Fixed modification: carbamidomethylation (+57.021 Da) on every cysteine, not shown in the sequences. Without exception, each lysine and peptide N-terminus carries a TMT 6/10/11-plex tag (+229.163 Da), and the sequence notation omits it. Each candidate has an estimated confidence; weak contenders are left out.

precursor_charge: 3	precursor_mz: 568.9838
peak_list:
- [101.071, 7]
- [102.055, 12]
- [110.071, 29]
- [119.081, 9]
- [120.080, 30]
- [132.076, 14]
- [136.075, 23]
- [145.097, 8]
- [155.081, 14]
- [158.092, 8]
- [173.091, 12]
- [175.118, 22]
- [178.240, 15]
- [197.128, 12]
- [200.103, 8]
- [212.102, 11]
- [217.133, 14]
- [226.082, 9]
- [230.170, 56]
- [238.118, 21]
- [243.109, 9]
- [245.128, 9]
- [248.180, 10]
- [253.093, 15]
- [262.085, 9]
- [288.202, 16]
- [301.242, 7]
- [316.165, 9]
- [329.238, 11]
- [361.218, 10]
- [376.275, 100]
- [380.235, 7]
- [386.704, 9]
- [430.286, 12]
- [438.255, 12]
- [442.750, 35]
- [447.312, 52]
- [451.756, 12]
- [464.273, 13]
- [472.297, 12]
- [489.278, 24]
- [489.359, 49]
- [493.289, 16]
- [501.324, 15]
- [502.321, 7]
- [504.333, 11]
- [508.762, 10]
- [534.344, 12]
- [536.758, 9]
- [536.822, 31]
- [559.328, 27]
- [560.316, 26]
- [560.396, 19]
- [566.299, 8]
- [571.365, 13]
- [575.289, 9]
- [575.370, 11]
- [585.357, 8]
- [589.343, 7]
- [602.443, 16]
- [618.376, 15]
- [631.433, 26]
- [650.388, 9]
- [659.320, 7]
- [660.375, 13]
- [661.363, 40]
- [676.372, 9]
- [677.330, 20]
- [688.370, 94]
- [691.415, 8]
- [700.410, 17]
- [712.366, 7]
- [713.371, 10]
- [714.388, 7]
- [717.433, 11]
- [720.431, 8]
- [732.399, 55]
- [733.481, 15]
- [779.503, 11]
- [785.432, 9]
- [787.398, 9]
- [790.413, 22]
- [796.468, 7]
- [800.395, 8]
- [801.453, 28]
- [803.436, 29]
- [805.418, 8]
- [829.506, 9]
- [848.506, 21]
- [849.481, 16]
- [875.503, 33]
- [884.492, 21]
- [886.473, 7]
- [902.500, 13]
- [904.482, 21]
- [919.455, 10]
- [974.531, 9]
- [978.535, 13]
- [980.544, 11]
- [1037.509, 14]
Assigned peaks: 101.071 (Imm-Q) | 102.055 (Imm-E) | 158.092 (y1-NH3) | 175.118 (y1) | 230.170 (intact tag) | 301.242 (a1) | 329.238 (b1) | 361.218 (y3) | 430.286 (b2) | 489.278 (y4) | 559.328 (b3) | 560.316 (y5) | 660.375 (a4) | 661.363 (y6) | 688.370 (b4) | 714.388 (y7-H2O) | 732.399 (y7) | 785.432 (y8-H2O) | 801.453 (b5) | 803.436 (y8) | 884.492 (b6-H2O) | 886.473 (y9-H2O) | 902.500 (b6) | 904.482 (y9)
Leading candidate: VTEELTAATAQVSR 99%
Calculated monoisotopic mass: 1703.9257 Da; Error: +2.3 ppm; Share of listed intensity explained: 32%; Backbone bonds with an ion: 12 of 13; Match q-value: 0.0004; From protein: peptidylprolyl isomerase (FKBP15, A0ABI7XIA3); Position in protein: 757-770; Organism: Felis catus; Observed mass: 1703.930 Da
Likely interfering peptide: SSDASLLALNQK (3+, m/z 569.00): 376.275 (y1) | 504.333 (y2) | 618.376 (y3) | 677.330 (b5) | 790.413 (b6) | 974.531 (b8)

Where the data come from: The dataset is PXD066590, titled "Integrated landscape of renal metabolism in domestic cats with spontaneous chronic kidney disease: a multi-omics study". Biological source: Felis catus. Conditions of this sample: material: kidney cortex. Protein cleavage by trypsin. The mass spectrometer was Orbitrap Fusion Lumos.